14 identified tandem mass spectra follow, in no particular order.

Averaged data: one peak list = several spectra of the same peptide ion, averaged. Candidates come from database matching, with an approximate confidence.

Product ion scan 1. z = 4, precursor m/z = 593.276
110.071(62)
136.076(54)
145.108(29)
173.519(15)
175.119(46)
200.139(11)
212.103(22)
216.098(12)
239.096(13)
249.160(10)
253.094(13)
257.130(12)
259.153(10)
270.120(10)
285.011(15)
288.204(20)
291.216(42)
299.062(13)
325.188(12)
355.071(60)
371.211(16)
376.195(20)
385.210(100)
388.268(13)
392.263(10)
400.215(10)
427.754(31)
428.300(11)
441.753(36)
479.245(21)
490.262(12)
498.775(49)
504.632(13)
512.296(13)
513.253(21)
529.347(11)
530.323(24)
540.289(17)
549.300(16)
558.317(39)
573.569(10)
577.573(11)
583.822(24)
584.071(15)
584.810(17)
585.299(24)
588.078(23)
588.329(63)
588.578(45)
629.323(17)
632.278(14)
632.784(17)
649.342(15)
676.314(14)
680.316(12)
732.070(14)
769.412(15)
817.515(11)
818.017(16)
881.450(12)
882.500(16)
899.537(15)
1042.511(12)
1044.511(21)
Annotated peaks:
110.071  H immonium
136.076  Y immonium
145.108  intact tag
175.119  y1
257.130  y4^2+
259.153  b1
376.195  y3
513.253  y4
632.278  y10^2+
632.784  y10^2+ 13C
649.342  b4
676.314  y5
680.316  b10^2+
Leading candidate: [+144.1021]-NIYNMNNVHDTAYYHNSR
Estimated confidence: 0.90
Mods: an iTRAQ 4-plex tag on the N-terminus; Share of listed intensity explained: 23%; Order not shown by the fragments: I2-N4, M5-V8, H9-D10, T11-Y13, N16-S17

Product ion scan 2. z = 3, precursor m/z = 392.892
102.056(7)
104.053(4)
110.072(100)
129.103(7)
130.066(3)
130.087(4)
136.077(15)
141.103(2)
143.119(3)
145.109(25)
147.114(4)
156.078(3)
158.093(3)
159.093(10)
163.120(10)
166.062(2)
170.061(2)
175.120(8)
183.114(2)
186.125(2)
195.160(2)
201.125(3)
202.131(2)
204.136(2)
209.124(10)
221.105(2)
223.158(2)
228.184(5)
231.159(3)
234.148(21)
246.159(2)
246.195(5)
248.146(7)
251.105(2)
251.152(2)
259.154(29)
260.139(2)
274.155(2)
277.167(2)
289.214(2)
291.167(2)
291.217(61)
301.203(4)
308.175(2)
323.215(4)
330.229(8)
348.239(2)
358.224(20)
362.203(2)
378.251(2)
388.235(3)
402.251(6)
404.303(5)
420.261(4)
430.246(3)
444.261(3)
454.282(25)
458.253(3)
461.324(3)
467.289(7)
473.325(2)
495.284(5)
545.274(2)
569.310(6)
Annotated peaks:
110.072  H immonium
136.077  Y immonium
145.109  intact tag
223.158  internal HL-28
231.159  a1
248.146  b3^2+
251.152  internal HL
259.154  b1
291.217  y1
330.229  a2
358.224  b2
362.203  b5^2+
454.282  y2
467.289  a3
495.284  b3
569.310  y3
Leading candidate: [+144.1021]-NVHLDYK[+144.1021]
Estimated confidence: 0.99
Mods: an iTRAQ 4-plex tag on the N-terminus and an iTRAQ 4-plex tag on K7; Share of listed intensity explained: 63%; Order not shown by the fragments: none

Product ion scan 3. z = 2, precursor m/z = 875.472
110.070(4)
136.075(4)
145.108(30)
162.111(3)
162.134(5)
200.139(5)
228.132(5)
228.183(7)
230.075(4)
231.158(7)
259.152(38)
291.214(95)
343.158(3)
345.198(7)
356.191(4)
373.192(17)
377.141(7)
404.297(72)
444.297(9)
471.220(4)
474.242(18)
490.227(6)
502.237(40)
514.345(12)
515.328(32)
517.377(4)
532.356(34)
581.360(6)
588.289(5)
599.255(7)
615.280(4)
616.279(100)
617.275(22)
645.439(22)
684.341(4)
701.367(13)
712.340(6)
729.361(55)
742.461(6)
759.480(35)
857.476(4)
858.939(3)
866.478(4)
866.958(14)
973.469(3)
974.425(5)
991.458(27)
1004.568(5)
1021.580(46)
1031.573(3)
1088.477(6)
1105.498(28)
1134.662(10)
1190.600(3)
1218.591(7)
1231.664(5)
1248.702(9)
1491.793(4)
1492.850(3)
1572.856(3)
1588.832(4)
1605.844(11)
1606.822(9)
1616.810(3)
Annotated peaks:
145.108  intact tag
200.139  internal NI-28
228.132  internal NI
230.075  internal DN
231.158  a1
259.152  b1
291.214  y1
343.158  internal DNI
345.198  a2
356.191  internal NIQ
373.192  b2
377.141  internal FDN
404.297  y2
471.220  internal NENI
474.242  a3
490.227  internal NIFD
502.237  b3
514.345  y3-18
515.328  y3-17
532.356  y3
588.289  a4
599.255  b4-17
616.279  b4
617.275  b4 13C
645.439  y4
701.367  a5
712.340  b5-17
729.361  b5
742.461  y5-17
759.480  y5
857.476  y6-17
866.958  precursor-17^2+
974.425  b7-17
991.458  b7
1021.580  y7
1088.477  b8-17
1105.498  b8
1134.662  y8
1190.600  a9
1218.591  b9
1248.702  y9
1491.793  y11
Leading candidate: [+144.1021]-NNENIFDNIQLK[+144.1021]
Estimated confidence: 0.99
Mods: an iTRAQ 4-plex tag on the N-terminus and an iTRAQ 4-plex tag on K12; Share of listed intensity explained: 89%; Order not shown by the fragments: F6-D7

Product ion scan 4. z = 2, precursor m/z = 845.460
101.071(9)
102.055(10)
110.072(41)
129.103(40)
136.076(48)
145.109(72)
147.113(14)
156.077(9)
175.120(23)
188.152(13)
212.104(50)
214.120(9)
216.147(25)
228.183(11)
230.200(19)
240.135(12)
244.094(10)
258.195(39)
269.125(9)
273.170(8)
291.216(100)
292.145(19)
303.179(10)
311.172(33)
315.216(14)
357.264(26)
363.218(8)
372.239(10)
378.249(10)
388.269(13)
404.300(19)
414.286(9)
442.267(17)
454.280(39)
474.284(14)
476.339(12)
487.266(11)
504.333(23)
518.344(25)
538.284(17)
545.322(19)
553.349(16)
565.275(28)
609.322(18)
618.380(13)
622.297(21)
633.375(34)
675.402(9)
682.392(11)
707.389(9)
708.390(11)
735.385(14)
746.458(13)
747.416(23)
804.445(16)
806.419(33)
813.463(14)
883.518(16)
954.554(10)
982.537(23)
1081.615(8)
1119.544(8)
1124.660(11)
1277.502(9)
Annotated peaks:
102.055  E immonium
136.076  Y immonium
145.109  intact tag
291.216  y1
292.145  b1
363.218  a2
454.280  y2
474.284  b3-64
538.284  b3
545.322  b4-64
553.349  y3
609.322  b4
682.392  y4
708.390  b5
813.463  precursor-64^2+
982.537  y7
1081.615  y8
Leading candidate: [+144.1021]-M[+15.9949]VFAVSNVEVYK[+144.1021]
Estimated confidence: 0.99
Mods: an iTRAQ 4-plex tag on the N-terminus, oxidation on M1 and an iTRAQ 4-plex tag on K12; Share of listed intensity explained: 35%; Order not shown by the fragments: V2-F3, S6-V8

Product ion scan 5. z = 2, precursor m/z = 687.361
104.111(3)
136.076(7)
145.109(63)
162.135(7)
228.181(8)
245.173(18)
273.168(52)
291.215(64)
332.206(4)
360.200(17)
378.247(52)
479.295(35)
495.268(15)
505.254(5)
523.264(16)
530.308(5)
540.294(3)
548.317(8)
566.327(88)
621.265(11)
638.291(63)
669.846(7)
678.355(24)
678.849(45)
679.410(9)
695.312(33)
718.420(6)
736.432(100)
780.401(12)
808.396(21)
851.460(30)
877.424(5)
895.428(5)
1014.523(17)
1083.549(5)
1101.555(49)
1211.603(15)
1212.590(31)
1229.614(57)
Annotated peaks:
136.076  Y immonium
145.109  intact tag
245.173  a1
273.168  b1
291.215  y1
332.206  a2
360.200  b2
378.247  y2
479.295  y3
495.268  a3
505.254  b3-18
523.264  b3
548.317  y4-18
566.327  y4
621.265  b4-17
638.291  b4
678.355  precursor-18^2+
678.849  precursor-17^2+
679.410  y5
695.312  b5
718.420  y6-18
736.432  y6
780.401  a6
808.396  b6
851.460  y7
877.424  b7-18
895.428  b7
1014.523  y8
1101.555  y9
Leading candidate: [+144.1021]-QSYDGISTSK[+144.1021]
Estimated confidence: 0.99
Mods: an iTRAQ 4-plex tag on the N-terminus and an iTRAQ 4-plex tag on K10; Share of listed intensity explained: 86%; Order not shown by the fragments: none

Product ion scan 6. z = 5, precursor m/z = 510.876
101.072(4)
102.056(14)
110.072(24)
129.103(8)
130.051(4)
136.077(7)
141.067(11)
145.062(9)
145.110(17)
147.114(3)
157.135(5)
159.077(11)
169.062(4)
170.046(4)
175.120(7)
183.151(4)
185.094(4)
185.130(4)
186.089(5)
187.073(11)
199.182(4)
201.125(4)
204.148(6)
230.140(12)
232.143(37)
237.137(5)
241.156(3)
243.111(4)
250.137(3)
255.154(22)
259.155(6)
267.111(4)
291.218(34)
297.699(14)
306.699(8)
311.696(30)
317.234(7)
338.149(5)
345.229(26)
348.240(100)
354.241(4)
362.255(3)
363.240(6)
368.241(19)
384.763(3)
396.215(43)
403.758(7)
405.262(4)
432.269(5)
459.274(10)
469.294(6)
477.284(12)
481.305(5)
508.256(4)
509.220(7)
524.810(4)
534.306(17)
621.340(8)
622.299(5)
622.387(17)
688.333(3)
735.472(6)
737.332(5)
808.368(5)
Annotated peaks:
101.072  Q immonium
102.056  E immonium
110.072  H immonium
141.067  internal AS-18
145.062  internal SG
145.110  intact tag
157.135  internal LA-28
159.077  internal AS
169.062  internal GE-18
185.130  internal LA
186.089  internal GQ
187.073  internal GE
201.125  internal VT
230.140  y3-18^2+
237.137  internal HV
243.111  internal GGQ
255.154  b3^2+
259.155  b1
267.111  internal EH
291.218  y1
311.696  b4^2+
338.149  internal AEH
348.240  y2
368.241  b5^2+
396.215  b2
403.758  b6^2+
432.269  b7^2+
459.274  y3-18
477.284  y3
481.305  a3
524.810  b9^2+
534.306  y4
621.340  y5
622.387  b4
735.472  b5
Leading candidate: [+144.1021]-NHIILAGGQAAEHVTTTASGEGK[+144.1021]
Estimated confidence: 0.99
Mods: an iTRAQ 4-plex tag on the N-terminus and an iTRAQ 4-plex tag on K23; Share of listed intensity explained: 71%; Order not shown by the fragments: G8-Q9, A10-A18

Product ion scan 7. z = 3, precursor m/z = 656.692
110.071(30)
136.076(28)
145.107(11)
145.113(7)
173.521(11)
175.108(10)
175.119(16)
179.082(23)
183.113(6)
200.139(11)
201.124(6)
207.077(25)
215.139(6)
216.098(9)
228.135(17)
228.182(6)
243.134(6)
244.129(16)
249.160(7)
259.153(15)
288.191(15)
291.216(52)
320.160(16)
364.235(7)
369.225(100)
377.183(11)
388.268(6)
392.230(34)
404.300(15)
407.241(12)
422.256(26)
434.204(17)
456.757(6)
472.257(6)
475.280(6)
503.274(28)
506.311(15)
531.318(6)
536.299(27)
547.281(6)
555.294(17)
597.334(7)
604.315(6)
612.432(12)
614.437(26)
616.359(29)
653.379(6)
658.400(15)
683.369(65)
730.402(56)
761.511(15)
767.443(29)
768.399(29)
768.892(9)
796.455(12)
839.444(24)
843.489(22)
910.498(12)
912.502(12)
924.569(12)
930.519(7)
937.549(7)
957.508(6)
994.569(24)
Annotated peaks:
145.107  intact tag
259.153  b1
291.216  y1
422.256  y2
472.257  internal PFLN
475.280  a3
503.274  b3
536.299  y3
616.359  b4
683.369  y4
730.402  b5
796.455  y5
843.489  b6
910.498  y6
912.502  b7-18
930.519  b7
Leading candidate: [+144.1021]-NPFLNLSQNIFNMK[+144.1021]
Estimated confidence: 0.99
Mods: an iTRAQ 4-plex tag on the N-terminus and an iTRAQ 4-plex tag on K14; Share of listed intensity explained: 34%; Order not shown by the fragments: P2-F3

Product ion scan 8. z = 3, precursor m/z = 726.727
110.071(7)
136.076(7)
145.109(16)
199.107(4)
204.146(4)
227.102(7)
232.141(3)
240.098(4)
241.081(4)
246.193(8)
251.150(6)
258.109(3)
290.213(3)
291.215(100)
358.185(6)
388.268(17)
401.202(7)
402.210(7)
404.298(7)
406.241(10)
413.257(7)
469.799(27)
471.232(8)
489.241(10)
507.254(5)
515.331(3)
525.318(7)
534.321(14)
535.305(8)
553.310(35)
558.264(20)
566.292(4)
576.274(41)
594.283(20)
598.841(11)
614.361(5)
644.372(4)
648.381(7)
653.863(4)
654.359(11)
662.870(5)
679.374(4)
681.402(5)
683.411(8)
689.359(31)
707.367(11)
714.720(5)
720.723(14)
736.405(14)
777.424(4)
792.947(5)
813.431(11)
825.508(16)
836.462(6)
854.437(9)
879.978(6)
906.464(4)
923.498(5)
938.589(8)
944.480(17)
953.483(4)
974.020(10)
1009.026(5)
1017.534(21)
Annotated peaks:
145.109  intact tag
204.146  a1
232.141  b1
240.098  internal QE-18
258.109  internal QE
291.215  y1
402.210  b3-18
406.241  y2
413.257  y4^2+
469.799  y5^2+
489.241  b4-18
507.254  b4
515.331  internal ELK[+144.1021]
525.318  y6-18^2+
534.321  y6^2+
535.305  y3-18
553.310  y3
566.292  a5
576.274  b5-18
594.283  b5
598.841  y7^2+
644.372  internal EELK[+144.1021]
648.381  internal LK[+144.1021]FD
653.863  y8-18^2+
654.359  y8-17^2+
662.870  y8^2+
679.374  a6
689.359  b6-18
707.367  b6
720.723  precursor-18^3+
736.405  y9^2+
792.947  y10^2+
813.431  b12^2+
825.508  y4
836.462  y11^2+
854.437  b7
879.978  y12^2+
923.498  y13^2+
938.589  y5
944.480  b14^2+
974.020  y14^2+
Leading candidate: [+144.1021]-STSSSIFQEELK[+144.1021]FDK[+144.1021]
Estimated confidence: 0.99
Mods: an iTRAQ 4-plex tag on the N-terminus, an iTRAQ 4-plex tag on K12 and an iTRAQ 4-plex tag on K15; Share of listed intensity explained: 76%; Order not shown by the fragments: none

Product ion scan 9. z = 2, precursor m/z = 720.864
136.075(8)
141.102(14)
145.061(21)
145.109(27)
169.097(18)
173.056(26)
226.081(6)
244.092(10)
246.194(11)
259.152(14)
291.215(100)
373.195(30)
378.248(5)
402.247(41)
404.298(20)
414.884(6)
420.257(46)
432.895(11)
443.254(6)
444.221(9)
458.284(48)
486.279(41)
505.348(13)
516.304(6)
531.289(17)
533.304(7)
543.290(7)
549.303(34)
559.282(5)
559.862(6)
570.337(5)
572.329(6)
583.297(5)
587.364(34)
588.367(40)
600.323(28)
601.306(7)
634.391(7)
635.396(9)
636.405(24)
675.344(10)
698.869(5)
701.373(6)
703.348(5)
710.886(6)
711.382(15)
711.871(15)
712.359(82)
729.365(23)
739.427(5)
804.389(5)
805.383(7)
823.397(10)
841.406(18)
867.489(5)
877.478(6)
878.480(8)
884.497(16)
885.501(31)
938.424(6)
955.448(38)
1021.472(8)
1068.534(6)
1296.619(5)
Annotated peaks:
136.075  Y immonium
145.109  intact tag
226.081  internal NE-18
244.092  internal NE
259.152  b1
291.215  y1
373.195  b2
402.247  y2-18
420.257  y2
458.284  a3
486.279  b3
531.289  y3-18
549.303  y3
572.329  a4
583.297  b4-17
600.323  b4
701.373  a5
712.359  y4
729.365  b5
823.397  y5-18
841.406  y5
938.424  y6-17
955.448  y6
1021.472  b7
1068.534  y7
Leading candidate: [+144.1021]-NNINEYEEK[+144.1021]
Estimated confidence: 0.99
Mods: an iTRAQ 4-plex tag on the N-terminus and an iTRAQ 4-plex tag on K9; Share of listed intensity explained: 59%; Order not shown by the fragments: none

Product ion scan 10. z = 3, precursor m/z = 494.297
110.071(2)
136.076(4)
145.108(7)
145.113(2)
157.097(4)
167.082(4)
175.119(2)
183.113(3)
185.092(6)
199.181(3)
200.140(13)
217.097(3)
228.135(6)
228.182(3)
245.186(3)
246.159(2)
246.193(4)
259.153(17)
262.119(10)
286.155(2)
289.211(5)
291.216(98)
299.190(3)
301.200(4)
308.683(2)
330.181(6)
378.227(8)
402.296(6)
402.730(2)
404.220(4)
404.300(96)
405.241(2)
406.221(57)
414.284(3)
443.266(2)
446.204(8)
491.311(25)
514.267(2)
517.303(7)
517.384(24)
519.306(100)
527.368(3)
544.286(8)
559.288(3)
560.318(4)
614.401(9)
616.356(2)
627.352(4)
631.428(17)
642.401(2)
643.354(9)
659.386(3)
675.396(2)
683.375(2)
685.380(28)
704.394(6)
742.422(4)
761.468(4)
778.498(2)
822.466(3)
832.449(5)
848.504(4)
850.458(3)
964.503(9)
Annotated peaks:
145.108  intact tag
157.097  internal PS-28
167.082  internal PS-18
185.092  internal PS
200.140  internal NL-28
228.135  internal NL
259.153  b1
262.119  internal FN
291.216  y1
378.227  a2
404.300  y2
406.221  b2
446.204  internal PSFN
491.311  a3
517.384  y3
519.306  b3
559.288  internal PSFNL
614.401  y4-17
616.356  b4
631.428  y4
685.380  b5-18
761.468  y5-17
778.498  y5
822.466  a6
832.449  b6-18
848.504  y6-17
850.458  b6
964.503  b7
Leading candidate: [+144.1021]-NFLPSFNLLK[+144.1021]
Estimated confidence: 0.99
Mods: an iTRAQ 4-plex tag on the N-terminus and an iTRAQ 4-plex tag on K10; Share of listed intensity explained: 82%; Order not shown by the fragments: none

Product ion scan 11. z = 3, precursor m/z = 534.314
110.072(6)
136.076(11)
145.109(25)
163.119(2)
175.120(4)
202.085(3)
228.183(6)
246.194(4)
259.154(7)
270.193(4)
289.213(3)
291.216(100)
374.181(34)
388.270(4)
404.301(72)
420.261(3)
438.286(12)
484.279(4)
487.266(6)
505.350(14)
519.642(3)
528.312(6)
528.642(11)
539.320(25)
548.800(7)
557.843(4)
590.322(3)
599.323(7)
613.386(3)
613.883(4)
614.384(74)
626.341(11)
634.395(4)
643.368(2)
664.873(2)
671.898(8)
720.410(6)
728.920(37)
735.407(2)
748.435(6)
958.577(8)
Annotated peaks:
145.109  intact tag
259.154  b1
270.193  internal IR
291.216  y1
374.181  b2
404.301  y2
484.279  b7^2+
487.266  b3
505.350  y3
528.312  precursor-18^3+
528.642  precursor-17^3+
548.800  b8^2+
557.843  y8^2+
590.322  b9-18^2+
599.323  b9^2+
614.384  y9^2+
626.341  b4-17
634.395  y4
643.368  b4
671.898  y10^2+
748.435  y5
958.577  y7
Leading candidate: [+144.1021]-NDIRPLNETLK[+144.1021]
Estimated confidence: 0.99
Mods: an iTRAQ 4-plex tag on the N-terminus and an iTRAQ 4-plex tag on K11; Share of listed intensity explained: 75%; Order not shown by the fragments: P5-L6

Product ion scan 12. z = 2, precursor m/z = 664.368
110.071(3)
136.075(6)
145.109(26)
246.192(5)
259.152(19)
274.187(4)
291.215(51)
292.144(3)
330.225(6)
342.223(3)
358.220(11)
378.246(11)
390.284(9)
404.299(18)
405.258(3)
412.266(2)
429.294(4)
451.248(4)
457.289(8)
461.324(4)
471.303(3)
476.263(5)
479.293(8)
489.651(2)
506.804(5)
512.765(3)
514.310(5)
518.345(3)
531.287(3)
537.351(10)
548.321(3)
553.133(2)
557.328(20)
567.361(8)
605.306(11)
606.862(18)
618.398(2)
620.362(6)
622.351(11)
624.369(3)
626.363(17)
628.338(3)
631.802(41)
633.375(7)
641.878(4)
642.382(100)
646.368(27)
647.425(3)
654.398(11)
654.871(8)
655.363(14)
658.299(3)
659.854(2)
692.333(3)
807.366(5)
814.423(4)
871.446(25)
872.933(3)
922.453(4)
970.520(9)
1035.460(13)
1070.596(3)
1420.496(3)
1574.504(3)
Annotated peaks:
136.075  Y immonium
145.109  intact tag
259.152  b1
274.187  y1-17
291.215  y1
330.225  a2
358.220  b2
404.299  y2
429.294  a3
457.289  b3
514.310  b4
567.361  y3
654.398  y4
655.363  precursor-18^2+
814.423  y5
871.446  y6
970.520  y7
Leading candidate: [+144.1021]-NVVGC[+57.0215]SYLK[+144.1021]
Estimated confidence: 0.99
Mods: an iTRAQ 4-plex tag on the N-terminus, carbamidomethylation on C5 and an iTRAQ 4-plex tag on K9; Share of listed intensity explained: 35%; Order not shown by the fragments: none

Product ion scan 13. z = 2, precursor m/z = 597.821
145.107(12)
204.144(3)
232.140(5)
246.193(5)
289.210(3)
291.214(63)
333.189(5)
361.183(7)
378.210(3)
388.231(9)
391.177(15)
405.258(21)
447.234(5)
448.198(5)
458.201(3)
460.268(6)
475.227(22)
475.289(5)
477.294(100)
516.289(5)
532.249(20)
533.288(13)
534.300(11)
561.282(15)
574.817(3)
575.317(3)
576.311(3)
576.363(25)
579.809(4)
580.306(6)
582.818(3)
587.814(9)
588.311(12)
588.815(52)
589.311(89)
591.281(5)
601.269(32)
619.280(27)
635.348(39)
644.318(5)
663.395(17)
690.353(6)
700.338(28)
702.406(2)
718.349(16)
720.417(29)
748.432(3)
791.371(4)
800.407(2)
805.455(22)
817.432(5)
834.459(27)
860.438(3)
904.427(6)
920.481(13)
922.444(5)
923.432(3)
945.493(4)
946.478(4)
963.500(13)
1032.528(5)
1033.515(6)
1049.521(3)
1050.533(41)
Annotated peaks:
145.107  intact tag
204.144  a1
232.140  b1
291.214  y1
333.189  a2
361.183  b2
447.234  a3
458.201  b3-17
460.268  y2-17
475.227  b3
477.294  y2
532.249  b4
576.363  y3
588.815  precursor-18^2+
589.311  precursor-17^2+
591.281  a5
601.269  b5-18
619.280  b5
663.395  y4
690.353  a6
700.338  b6-18
702.406  y5-18
718.349  b6
720.417  y5
817.432  y6-17
834.459  y6
904.427  b7
945.493  y7-18
946.478  y7-17
963.500  y7
Leading candidate: [+144.1021]-SENGSVWK[+144.1021]
Estimated confidence: 0.99
Mods: an iTRAQ 4-plex tag on the N-terminus and an iTRAQ 4-plex tag on K8; Share of listed intensity explained: 67%; Order not shown by the fragments: none

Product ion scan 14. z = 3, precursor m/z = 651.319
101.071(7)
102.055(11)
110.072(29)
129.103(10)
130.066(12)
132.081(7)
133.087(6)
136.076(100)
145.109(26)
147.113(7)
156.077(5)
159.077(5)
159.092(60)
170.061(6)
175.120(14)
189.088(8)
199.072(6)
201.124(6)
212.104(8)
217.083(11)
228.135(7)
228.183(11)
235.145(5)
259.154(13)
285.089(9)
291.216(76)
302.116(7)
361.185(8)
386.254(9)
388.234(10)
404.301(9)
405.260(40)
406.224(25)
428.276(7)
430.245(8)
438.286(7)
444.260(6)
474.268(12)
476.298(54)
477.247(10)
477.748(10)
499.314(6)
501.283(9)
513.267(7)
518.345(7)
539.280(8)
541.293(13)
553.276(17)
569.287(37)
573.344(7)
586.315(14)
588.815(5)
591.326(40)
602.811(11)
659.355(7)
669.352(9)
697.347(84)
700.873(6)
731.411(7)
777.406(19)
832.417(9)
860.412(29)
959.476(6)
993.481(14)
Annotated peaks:
101.071  Q immonium
102.055  E immonium
136.076  Y immonium
145.109  intact tag
159.092  W immonium
189.088  internal SE-28
199.072  internal SE-18
217.083  internal SE
259.154  b1
291.216  y1
302.116  internal WD
388.234  y2-17
405.260  y2
406.224  b2
476.298  y3
541.293  a3
569.287  b3
591.326  y4
669.352  a4
697.347  b4
777.406  y5
832.417  a5
860.412  b5
959.476  b6
993.481  y7
Leading candidate: [+144.1021]-NFYQYVSEWDANK[+144.1021]
Estimated confidence: 0.99
Mods: an iTRAQ 4-plex tag on the N-terminus and an iTRAQ 4-plex tag on K13; Share of listed intensity explained: 67%; Order not shown by the fragments: S7-E8

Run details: In terms of species, the sample is from Plasmodium falciparum. Fragmentation method: HCD.